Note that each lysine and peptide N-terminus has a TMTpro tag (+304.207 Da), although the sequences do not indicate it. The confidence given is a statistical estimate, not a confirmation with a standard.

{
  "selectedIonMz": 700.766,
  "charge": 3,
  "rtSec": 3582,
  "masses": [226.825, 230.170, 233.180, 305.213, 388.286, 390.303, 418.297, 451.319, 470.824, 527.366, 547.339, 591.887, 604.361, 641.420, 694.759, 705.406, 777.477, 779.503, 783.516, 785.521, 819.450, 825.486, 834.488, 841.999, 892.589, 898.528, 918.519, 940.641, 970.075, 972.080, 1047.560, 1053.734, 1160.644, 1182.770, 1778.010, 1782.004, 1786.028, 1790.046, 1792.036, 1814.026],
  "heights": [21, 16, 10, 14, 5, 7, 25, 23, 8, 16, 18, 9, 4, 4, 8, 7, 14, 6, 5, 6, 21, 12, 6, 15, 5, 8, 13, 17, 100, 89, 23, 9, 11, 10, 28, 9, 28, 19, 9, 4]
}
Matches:
* LEGTNVELGKK (very high)
Chemical formula: C75[13C]21H165N17[15N]6O27
Cleavages seen: 9 of 10
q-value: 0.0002
Protein match: Succinate--CoA ligase [ADP-forming] subunit beta (sucC, Q6MGW1)
Location: 349-359
Organism: Bdellovibrio bacteriovorus
Residues the ladder does not order: G9-K10
Matched peaks: 418.297 (b1); 451.319 (y1); 1047.560 (b7); 819.450 (b5); 547.339 (b2); 940.641 (y3); 527.366 (y4(2+)); 841.999 (y10(2+)); 305.213 (tag ion); 777.477 (y9(2+)); 918.519 (b6); 825.486 (b10(2+)); 1160.644 (b8); 1182.770 (y5); 1053.734 (y4); 591.887 (y5(2+)); 694.759 (p-H2O(3+)); 470.824 (y3(2+)); 390.303 (a1); 705.406 (b4); 641.420 (y6(2+)); 604.361 (b3)

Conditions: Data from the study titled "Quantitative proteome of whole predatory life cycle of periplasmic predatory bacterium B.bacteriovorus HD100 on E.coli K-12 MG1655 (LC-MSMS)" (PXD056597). The sample under study is from Bdellovibrio bacteriovorus HD100. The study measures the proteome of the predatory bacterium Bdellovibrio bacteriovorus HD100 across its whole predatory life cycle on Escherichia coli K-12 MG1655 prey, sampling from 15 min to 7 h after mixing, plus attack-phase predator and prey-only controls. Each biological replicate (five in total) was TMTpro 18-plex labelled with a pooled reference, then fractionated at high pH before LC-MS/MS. Sample details: strain: HD100 and K-12 MG1655; material: cell pellet; genotype: wild type; medium: Ca/HEPES buffer. The protease here was trypsin. Acquisition was done on Orbitrap Fusion Lumos.